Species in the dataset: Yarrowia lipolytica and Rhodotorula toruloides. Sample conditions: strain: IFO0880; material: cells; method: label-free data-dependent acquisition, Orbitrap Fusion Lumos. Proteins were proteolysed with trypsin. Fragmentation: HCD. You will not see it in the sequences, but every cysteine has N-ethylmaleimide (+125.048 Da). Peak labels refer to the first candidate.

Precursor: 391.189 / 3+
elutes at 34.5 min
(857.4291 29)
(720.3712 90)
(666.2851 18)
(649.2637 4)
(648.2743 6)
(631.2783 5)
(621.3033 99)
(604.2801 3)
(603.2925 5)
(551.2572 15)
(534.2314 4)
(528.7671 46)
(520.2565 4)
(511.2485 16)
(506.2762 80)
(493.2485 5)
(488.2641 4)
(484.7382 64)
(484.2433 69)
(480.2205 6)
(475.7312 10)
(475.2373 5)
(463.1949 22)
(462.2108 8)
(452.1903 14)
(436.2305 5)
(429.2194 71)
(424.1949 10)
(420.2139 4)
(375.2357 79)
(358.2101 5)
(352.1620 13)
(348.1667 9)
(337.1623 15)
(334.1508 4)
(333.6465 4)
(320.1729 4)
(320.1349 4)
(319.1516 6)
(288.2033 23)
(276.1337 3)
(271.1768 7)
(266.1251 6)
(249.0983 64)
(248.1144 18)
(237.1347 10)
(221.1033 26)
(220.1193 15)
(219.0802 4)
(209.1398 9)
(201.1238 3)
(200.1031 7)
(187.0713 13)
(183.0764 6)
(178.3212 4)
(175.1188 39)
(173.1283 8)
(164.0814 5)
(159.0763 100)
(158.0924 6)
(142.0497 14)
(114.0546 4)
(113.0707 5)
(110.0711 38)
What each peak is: 175.1188 is y1 +R | 288.2033 is y2 +I | 375.2357 is y3 +S | 506.2762 is y4 +M | 621.3033 is y5 +D | 720.3712 is y6 +V | 857.4291 is y7 +H | 429.2194 is y7(2+) | 493.2485 is y8(2+) +Q | 528.7671 is y9(2+) +A | 187.0713 is b2 +N(+0.98)A | 452.1903 is b4 +QH | 551.2572 is b5 +V | 276.1337 is b5(2+) | 666.2851 is b6 +D | 333.6465 is b6(2+) | 158.0924 is y1-17 | 271.1768 is y2-17 | 358.2101 is y3-17 | 488.2641 is y4-18 | 603.2925 is y5-18 | 604.2801 is y5-17 | 420.2139 is y7-18(2+) | 484.2433 is y8-18(2+) | 484.7382 is y8-17(2+) | 520.2565 is y9-17(2+) | 534.2314 is b5-17 | 648.2743 is b6-18 | 649.2637 is b6-17 | 159.0763 is a2 | 424.1949 is a4 | 173.1283 is int(SI-28) | 200.1031 is int(AQ) | 201.1238 is int(SI) | 209.1398 is int(HV-28) | 219.0802 is int(MS) | 237.1347 is int(HV) | 266.1251 is int(QH) | 337.1623 is int(AQH) | 352.1620 is int(HVD) | 436.2305 is int(AQHV) | 480.2205 is int(QHVD) | 110.0711 is imm. H
Leading candidate: N(+0.98)AQHVDMSIR
Confidence: 99%
Not ruled out: n/a
Modified residues: deamidation on N1 | Explained intensity: 80% | Backbone bonds with an ion: 9 of 9